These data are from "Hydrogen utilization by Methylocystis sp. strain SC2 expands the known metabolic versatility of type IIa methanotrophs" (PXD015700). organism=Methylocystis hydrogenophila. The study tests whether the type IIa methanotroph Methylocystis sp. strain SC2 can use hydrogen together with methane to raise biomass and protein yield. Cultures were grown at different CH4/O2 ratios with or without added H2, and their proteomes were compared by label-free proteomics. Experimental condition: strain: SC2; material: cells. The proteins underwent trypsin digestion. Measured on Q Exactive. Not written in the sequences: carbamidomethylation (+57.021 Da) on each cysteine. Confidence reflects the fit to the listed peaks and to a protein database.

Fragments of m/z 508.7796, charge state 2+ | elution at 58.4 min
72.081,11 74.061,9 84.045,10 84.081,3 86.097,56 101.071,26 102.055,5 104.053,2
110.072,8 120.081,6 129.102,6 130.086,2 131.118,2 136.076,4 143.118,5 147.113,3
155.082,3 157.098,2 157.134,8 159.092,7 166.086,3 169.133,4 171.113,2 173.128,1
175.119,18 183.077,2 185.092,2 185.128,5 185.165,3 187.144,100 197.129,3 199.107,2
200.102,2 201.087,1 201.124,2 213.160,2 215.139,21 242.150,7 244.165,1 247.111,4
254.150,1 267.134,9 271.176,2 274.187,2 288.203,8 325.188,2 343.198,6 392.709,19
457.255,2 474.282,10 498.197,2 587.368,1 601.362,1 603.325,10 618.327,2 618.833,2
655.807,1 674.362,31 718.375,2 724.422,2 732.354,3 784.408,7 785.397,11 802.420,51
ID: TLQAEWIR - 99%
Modified residues: none
Formula: C46H73N13O13
Monoisotopic mass: 1015.5451 Da
Mass error: -0.4 ppm
Share of listed intensity explained: 77%
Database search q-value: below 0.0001
Stretches of unproven order: T1-L2
Peak annotations:
74.061	a1
84.045	immonium E-H2O
86.097	immonium L/I
101.071	immonium Q
102.055	immonium E
159.092	immonium W
175.119	y1
183.077	AE-H2O internal
187.144	a2
197.129	b2-H2O
200.102	QA internal
201.087	AE internal
215.139	b2
242.150	LQ internal
271.176	y2-NH3
288.203	y2
325.188	b3-H2O
343.198	b3
392.709	y6-H2O 2+
457.255	y3-NH3
474.282	y3
603.325	y4
674.362	y5
784.408	y6-H2O
785.397	y6-NH3
802.420	y6